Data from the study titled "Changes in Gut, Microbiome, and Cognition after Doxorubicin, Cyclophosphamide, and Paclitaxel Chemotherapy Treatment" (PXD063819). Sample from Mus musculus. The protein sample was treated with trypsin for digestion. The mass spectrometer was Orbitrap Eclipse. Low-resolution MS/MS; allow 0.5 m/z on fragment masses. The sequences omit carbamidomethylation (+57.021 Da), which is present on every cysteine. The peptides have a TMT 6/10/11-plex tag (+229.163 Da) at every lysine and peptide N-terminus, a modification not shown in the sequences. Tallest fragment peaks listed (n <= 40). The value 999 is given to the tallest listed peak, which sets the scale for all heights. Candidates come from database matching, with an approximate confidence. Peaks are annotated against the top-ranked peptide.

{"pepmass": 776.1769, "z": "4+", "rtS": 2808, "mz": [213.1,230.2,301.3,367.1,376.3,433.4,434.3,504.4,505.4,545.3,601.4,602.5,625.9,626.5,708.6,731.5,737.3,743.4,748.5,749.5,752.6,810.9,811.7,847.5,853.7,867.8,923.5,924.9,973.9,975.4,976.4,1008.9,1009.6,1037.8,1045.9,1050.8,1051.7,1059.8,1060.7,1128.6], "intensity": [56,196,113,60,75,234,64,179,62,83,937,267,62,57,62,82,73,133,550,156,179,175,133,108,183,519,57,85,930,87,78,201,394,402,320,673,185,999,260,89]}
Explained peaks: 376.3 is y1 +K, 433.4 is y2 +G, 504.4 is y3 +A, 601.4 is y4 +P, 301.3 is y4 2+, 748.5 is y5 +F, 847.5 is y6 +V, 545.3 is b3 +SVE, 625.9 is b9 2+, 810.9 is b12 2+ +PIC, 867.8 is b13 2+ +L, 973.9 is b15 2+ +PD, 1008.9 is b16 2+ +A, 1059.8 is b17 2+ +T, 1128.6 is b18 2+ +H, 752.6 is b18 3+, 1050.8 is b17-H2O 2+, 434.3 is y2 isotope, 505.4 is y3 isotope, 602.5 is y4 isotope, 749.5 is y5 isotope
Suggested sequence: SVEYSTVVRPICLPDATHVFPAGK - firm, 99%
Mods: only the fixed ones
Chemical formula: C135[13C]8H227N33[15N]2O39S
Calculated monoisotopic mass: 3100.6785 Da
Error: -0.0 ppm
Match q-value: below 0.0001
Taxon: Mus musculus
Residues whose order the peaks leave open: S1-E3, Y4-R9, P10-C12, P14-D15